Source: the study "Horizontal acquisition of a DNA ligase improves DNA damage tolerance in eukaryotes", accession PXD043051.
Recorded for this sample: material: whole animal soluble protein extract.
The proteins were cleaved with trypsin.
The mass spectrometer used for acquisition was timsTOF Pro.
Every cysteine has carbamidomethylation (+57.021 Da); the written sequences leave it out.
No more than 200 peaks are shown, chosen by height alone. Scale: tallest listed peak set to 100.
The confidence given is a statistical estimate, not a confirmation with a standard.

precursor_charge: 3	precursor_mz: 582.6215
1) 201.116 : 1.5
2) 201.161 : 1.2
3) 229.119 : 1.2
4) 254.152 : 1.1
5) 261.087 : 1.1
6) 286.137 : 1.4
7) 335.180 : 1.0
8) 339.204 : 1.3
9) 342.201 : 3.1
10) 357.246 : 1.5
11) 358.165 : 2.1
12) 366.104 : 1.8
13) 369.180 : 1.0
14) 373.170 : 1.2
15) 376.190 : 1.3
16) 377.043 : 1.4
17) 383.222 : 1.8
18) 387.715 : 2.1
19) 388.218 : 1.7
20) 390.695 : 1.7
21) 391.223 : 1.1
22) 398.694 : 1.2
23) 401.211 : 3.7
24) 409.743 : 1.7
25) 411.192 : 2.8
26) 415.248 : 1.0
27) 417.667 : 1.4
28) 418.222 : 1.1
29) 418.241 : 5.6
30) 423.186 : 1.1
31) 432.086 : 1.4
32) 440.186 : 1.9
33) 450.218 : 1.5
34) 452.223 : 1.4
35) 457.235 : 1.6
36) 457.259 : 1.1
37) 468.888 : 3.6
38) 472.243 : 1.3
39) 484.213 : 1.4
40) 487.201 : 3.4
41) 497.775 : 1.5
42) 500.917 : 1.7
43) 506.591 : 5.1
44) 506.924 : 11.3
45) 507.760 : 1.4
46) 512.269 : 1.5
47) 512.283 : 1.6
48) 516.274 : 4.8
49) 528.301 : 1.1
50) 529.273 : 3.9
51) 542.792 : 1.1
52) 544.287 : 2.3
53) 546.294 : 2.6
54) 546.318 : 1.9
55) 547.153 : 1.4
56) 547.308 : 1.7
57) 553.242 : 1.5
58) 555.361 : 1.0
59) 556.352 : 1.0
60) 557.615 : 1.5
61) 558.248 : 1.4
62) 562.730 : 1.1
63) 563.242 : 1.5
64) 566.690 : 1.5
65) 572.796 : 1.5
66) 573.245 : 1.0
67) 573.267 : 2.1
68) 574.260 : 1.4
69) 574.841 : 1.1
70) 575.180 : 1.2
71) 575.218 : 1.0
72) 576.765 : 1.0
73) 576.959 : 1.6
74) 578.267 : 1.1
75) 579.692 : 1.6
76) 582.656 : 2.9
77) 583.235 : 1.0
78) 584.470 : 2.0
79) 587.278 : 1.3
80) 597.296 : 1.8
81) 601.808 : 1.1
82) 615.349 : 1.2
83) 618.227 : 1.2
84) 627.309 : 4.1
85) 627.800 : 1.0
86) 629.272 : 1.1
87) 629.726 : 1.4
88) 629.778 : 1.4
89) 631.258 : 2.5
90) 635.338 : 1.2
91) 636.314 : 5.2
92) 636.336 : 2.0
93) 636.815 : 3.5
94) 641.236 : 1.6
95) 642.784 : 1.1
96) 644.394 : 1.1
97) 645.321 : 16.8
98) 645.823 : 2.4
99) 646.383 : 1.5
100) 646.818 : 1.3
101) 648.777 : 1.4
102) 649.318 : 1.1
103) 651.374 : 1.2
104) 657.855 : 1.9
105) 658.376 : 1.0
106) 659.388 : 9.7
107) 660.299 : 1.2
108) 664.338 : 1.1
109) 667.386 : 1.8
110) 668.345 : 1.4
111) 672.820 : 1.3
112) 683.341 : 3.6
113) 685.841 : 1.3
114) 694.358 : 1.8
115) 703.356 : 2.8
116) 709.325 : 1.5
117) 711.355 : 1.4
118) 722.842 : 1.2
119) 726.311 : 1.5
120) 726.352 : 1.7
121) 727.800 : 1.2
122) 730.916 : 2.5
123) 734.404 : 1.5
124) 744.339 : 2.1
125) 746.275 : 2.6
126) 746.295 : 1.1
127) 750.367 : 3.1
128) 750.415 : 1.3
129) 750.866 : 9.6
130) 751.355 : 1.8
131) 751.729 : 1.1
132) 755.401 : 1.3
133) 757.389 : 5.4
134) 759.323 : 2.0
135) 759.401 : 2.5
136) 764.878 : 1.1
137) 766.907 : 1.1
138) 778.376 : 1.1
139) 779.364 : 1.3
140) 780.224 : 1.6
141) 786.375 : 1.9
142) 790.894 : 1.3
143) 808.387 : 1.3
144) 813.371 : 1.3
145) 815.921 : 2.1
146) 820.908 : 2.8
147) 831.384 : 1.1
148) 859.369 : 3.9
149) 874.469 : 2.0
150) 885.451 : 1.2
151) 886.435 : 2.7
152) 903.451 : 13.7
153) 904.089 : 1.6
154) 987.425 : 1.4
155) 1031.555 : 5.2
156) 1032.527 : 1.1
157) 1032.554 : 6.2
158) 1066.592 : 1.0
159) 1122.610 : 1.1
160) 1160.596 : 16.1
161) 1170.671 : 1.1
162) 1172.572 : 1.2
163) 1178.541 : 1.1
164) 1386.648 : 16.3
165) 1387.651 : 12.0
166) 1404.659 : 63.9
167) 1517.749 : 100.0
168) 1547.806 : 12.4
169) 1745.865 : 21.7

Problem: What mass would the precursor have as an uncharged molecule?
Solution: 1744.843 Da, which is the difference m/z − 1.00728 multiplied by 3.

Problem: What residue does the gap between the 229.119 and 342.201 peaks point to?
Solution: Gap: 113.082 | Match: leucine or isoleucine (L/I) | Residue mass: 113.084

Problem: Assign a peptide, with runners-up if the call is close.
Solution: DILDEEKEDLQKDR
Estimated confidence: secure, 99%

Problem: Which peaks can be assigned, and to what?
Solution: 1517.75 (y12); 1404.66 (y11); 1745.87 (p); 645.32 (y10²⁺); 1386.65 (y11-H2O); 1160.60 (y9); 903.45 (y7); 1387.65 (y11-H2O isotope); 659.39 (y5); 750.87 (y12-NH3²⁺); 1032.55 (y8 isotope); 418.24 (y3); 757.39 (y6-NH3); 1031.56 (y8); 636.31 (y10-H2O²⁺); 516.27 (y8²⁺); 529.27 (y4-NH3); 401.21 (y3-NH3); 468.89 (y11³⁺); 636.82 (y10-H2O²⁺ isotope); 487.20 (internal-LDEE); 342.20 (b3); 750.37 (y12-H2O²⁺); 886.44 (y7-NH3); 546.29 (y4); 645.82 (y10²⁺ isotope); 815.92 (y13²⁺); 387.72 (y6²⁺); 786.38 (b13²⁺); 388.22 (y6²⁺ isotope); 457.24 (b4); 576.96 (p-NH3³⁺); 507.76 (y8-NH3²⁺); 452.22 (y7²⁺); 885.45 (y7-H2O); 229.12 (b2); 373.17 (internal-KED)